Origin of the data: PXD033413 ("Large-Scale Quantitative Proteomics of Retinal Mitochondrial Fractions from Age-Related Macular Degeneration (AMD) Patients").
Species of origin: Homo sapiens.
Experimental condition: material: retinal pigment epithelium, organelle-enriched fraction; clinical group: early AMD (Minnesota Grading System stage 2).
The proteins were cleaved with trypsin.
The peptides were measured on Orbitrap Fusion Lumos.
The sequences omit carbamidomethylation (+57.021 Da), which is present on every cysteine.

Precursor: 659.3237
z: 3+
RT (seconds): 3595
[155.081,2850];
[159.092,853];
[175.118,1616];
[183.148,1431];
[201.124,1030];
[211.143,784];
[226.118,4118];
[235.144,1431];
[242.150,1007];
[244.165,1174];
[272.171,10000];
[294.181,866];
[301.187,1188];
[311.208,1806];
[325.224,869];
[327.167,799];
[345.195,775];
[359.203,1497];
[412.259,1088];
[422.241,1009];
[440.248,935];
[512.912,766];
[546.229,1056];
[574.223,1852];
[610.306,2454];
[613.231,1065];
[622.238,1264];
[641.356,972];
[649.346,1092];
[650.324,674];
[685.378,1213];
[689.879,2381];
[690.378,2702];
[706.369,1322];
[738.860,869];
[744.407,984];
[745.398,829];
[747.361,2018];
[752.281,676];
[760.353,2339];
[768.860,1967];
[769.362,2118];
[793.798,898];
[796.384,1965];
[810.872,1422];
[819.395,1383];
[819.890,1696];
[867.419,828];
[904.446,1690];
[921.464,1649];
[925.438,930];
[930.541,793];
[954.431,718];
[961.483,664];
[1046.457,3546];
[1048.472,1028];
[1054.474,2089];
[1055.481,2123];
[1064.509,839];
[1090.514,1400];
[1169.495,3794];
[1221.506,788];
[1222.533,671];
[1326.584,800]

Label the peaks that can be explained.
155.081 -> b2; 159.092 -> immonium W; 175.118 -> y1; 183.148 -> int(PI-CO); 211.143 -> int(PI); 226.118 -> b3; 272.171 -> y2; 359.203 -> y3; 422.241 -> b5-H2O; 440.248 -> b5; 610.306 -> y6; 760.353 -> y13-NH3++; 768.860 -> y13++; 769.362 -> y13++ isotope; 796.384 -> y7; 810.872 -> y14-NH3++; 819.395 -> y14++; 819.890 -> y14++ isotope; 867.419 -> y15-NH3++; 925.438 -> y8; 1054.474 -> y9; 1055.481 -> y9 isotope; 1169.495 -> y10; 1326.584 -> y11

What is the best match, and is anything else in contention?
GPALTPIR(cit)DEEWGGHSPR - 90%

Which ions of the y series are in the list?
y1, y2, y3, y6, y7, y8, y9, y10, y11, y13 and y14.

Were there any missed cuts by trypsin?
Zero.